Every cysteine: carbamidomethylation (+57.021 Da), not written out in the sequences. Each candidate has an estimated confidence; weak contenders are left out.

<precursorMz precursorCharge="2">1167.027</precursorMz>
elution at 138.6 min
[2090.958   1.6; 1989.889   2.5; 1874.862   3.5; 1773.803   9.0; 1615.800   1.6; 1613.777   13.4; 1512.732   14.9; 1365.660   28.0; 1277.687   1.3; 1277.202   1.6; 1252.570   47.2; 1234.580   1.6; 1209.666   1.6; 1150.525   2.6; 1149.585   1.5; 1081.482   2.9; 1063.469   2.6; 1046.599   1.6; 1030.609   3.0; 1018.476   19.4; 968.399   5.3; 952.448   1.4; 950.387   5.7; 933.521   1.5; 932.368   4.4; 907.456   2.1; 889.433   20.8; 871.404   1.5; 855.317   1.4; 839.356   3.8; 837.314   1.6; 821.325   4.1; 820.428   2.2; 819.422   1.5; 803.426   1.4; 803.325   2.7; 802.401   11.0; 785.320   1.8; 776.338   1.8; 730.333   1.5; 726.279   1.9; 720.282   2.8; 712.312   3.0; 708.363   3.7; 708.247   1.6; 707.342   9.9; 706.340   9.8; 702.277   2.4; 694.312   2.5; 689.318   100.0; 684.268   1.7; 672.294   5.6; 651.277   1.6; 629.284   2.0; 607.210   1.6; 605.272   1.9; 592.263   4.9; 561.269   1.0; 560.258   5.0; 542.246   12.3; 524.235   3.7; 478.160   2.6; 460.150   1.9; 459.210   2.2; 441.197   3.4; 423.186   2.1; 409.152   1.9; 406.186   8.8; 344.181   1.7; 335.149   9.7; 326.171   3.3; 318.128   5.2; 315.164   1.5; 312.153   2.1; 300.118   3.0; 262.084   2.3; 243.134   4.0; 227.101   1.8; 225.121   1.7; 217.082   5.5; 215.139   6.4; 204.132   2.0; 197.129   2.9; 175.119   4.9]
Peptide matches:
1. EITDTCTFLSFESLPWACR (99%)
PTMs: only the fixed ones | Molecular formula: C103H153N25O33S2 | Intensity explained: 79% | Bonds covered: 16 of 18 | From protein: Opine dehydrogenase domain-containing protein (NEMVEDRAFT_v1g179381, A7RLH1) | Residues: 134-152 | Order not shown by the fragments: E1-I2, S10-F11
Assignments:
y5	689.318
y10	1252.570
y11	1365.660
y7	889.433
y8	1018.476
y12	1512.732
y13	1613.777
b5-H2O	542.246
y6	802.401
y2	335.149
y14	1773.803
y3	406.186
a2	215.139
b8-H2O	950.387
y5-NH3	672.294
TD internal	217.082
b8	968.399
TDT internal	318.128
b5	560.258
y4	592.263
y1	175.119
b7	821.325
b2	243.134
y15	1874.862
b4-H2O	441.197
b3-H2O	326.171
TDT-H2O internal	300.118
b9	1081.482
b6	720.282
b7-H2O	803.325
b9-H2O	1063.469
TDTC internal	478.160
y16	1989.889
b6-H2O	702.277
TC internal	262.084
b4	459.210
CTF internal	409.152
b3	344.181
b2-H2O	225.121
y17	2090.958
y10-H2O	1234.580

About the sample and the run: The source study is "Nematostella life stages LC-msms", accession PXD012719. Biological source: Nematostella vectensis. For digestion, trypsin was used. Data were collected with HCD fragmentation on Q Exactive.